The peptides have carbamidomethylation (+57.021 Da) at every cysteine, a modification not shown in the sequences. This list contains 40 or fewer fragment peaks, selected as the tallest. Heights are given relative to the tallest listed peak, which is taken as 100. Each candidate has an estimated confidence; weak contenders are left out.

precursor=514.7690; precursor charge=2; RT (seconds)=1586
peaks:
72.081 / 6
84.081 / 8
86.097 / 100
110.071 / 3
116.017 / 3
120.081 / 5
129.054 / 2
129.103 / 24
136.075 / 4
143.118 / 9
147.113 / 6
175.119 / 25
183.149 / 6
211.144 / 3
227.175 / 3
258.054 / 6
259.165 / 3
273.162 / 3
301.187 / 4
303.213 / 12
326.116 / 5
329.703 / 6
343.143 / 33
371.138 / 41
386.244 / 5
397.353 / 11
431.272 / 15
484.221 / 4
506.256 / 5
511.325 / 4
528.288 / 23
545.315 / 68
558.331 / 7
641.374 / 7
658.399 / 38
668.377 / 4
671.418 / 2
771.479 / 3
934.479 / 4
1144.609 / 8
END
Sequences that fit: {"CN[-17.0265]LLNQKR": 0.90}
PTMs: ammonia loss on N2
Elemental formula: C42H73N15O13S
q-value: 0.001
Source protein: Uncharacterized protein (SMACR_08587, A0A8S8ZQQ9)
Position in protein: 72-79
Organism: Sordaria macrospora
Measured neutral mass: 1027.523 Da
Order not fixed by the main ion series: C1-N2
Peaks accounted for:
Imm-K-NH3	84.081
Imm-L/I	86.097
y1	175.119
int(LL)	227.175
b2	258.054
y4++	273.162
y2	303.213
y5++	329.703
a3	343.143
b3	371.138
y6++	386.244
y3	431.272
b4	484.221
precursor-NH3++	506.256
y4-NH3	528.288
y4	545.315
y5-NH3	641.374
y5	658.399
y6	771.479

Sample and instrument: Sample origin: Sordaria macrospora. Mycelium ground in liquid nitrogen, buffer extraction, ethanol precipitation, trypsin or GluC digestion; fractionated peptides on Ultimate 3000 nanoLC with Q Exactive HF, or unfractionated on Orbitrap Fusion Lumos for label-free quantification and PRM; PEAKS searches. The sample: strain: R19027 (wild type); genotype: wild type; genome: PRJNA391581; material: mycelium; time: 7 days; medium: BMM liquid medium; method: trypsin digestion, pH 8. Digestion of the proteins employed trypsin.